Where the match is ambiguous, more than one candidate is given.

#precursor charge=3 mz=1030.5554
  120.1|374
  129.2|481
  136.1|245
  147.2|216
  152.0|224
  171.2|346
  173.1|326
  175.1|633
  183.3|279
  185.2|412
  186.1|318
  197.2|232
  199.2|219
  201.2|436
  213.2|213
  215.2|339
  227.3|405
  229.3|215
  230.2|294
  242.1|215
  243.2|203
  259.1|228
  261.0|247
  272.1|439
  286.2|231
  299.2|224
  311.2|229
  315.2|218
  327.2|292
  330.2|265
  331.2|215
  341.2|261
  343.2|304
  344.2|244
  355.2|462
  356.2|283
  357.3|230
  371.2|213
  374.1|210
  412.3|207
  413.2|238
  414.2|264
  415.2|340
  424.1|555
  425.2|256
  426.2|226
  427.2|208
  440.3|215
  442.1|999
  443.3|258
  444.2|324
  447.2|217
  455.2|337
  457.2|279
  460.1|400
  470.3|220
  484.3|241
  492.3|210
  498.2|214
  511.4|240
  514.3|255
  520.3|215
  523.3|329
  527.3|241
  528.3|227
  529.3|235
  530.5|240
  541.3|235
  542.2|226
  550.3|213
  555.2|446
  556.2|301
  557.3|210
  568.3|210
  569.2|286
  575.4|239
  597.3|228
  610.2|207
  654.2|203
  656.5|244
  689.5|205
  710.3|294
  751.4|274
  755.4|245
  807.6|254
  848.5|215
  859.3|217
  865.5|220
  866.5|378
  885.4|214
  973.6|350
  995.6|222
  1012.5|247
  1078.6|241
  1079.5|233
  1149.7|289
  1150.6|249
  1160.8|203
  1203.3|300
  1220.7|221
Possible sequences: {"[-17.0265]-QC[+57.0215]STLINTVELATLGATLAAGGVNPLTHKR": "90%"}
Mods: cyclisation to pyroglutamate on the N-terminus and carbamidomethylation on C2
Elemental formula: C133H225N39O43S
Monoisotopic mass: 3088.6339 Da
Precursor mass error: +3.4 ppm
Share of listed intensity explained: 22%
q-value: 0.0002
Species: Escherichia coli
Measured neutral mass: 3088.644 Da
Assigned peaks:
ion	m/z
y1+	175.1
b2+	272.1
y2-NH3+	286.2
y3+	440.3
b4-H2O+	442.1
b4-H2O+ M+1	443.3
b4+	460.1
y4+	541.3
b5-H2O+	555.2
y11++	575.4
y5+	654.2
y6+	751.4
y7-NH3+	848.5
y7+	865.5
y10+	1078.6
y11+	1149.7
y11+ M+1	1150.6
y12+	1220.7

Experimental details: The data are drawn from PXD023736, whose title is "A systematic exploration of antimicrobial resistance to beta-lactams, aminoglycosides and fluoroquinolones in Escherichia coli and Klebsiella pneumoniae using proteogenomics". In terms of species, the sample is from Escherichia coli. Sample conditions: material: cell pellet; medium: Mueller-Hinton II broth; time: overnight culture. Digested with trypsin. Which instrument and fragmentation? Orbitrap Fusion Lumos and HCD. Fragment m/z values are accurate only to about 0.5.